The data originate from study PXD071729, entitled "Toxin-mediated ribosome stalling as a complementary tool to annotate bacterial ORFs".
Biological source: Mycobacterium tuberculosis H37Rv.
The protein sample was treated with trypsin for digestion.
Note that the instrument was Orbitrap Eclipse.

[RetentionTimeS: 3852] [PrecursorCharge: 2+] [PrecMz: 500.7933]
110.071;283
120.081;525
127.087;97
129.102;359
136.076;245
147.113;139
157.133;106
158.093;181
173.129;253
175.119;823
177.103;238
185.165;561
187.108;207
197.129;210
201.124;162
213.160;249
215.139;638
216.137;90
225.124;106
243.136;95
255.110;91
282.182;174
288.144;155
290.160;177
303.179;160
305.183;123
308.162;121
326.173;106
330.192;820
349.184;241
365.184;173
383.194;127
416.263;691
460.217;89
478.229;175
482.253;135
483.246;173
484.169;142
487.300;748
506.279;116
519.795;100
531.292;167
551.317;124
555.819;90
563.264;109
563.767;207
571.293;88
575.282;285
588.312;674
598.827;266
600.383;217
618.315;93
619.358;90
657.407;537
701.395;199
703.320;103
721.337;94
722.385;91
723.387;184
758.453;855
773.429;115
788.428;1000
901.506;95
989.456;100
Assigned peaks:
| m/z | ion |
|---|---|
| 175.119 | y_1 +R |
| 303.179 | y_2 +Q |
| 416.263 | y_3 +L |
| 487.300 | y_4 +A |
| 600.383 | y_5 +L |
| 657.407 | y_6 +G |
| 758.453 | y_7 +T |
| 243.136 | b_2 +EL |
| 158.093 | y_1-NH3 |
| 225.124 | b_2-H2O |
| 326.173 | b_3-H2O |
| 383.194 | b_4-H2O |
| 215.139 | a_2 |
Putative IDs: {"ELTGLALQR": "secure, 99%"}
Theoretical neutral mass: 999.5713 Da; Error: +0.8 ppm; Share of listed intensity explained: 33%; Backbone bonds with an ion: 7 of 8; Taxon: Mycobacterium tuberculosis; Measured neutral mass: 999.572 Da